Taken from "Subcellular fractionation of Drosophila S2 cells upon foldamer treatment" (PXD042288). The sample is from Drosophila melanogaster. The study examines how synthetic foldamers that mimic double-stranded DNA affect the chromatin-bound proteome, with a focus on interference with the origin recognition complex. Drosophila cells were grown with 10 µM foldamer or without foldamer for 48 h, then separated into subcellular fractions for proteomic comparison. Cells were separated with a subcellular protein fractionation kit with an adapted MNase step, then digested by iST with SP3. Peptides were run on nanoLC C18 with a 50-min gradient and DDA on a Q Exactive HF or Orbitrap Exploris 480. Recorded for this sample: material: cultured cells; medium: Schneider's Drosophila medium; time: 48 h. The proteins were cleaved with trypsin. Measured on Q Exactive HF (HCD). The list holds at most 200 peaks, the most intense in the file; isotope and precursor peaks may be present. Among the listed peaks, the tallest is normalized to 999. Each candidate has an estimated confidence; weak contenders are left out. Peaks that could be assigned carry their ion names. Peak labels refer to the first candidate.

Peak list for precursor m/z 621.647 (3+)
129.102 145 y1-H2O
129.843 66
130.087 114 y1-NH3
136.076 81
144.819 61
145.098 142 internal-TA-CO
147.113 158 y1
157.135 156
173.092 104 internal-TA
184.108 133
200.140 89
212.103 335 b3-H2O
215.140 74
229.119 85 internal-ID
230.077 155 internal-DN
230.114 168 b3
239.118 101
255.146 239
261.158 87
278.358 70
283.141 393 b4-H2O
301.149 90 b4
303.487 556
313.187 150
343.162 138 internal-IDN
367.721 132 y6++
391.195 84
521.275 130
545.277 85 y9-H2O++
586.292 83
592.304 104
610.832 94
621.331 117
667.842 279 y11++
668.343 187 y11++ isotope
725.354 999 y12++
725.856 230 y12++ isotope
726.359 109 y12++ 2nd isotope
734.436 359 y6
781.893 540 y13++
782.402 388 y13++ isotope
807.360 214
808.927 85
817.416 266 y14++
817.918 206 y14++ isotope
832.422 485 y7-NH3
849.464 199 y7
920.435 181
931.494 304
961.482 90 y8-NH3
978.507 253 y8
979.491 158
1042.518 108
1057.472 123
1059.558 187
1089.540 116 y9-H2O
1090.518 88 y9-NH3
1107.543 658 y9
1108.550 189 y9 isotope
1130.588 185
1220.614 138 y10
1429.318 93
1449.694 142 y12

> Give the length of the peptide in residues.
It contains 17 residues.

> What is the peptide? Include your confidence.
AGTAIDNIEEDFRNGLK 0.99

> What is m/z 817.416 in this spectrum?
Identity of m/z 817.416: y14++ - the last 14 residues (AIDNIEEDFRNGLK), charge 2+.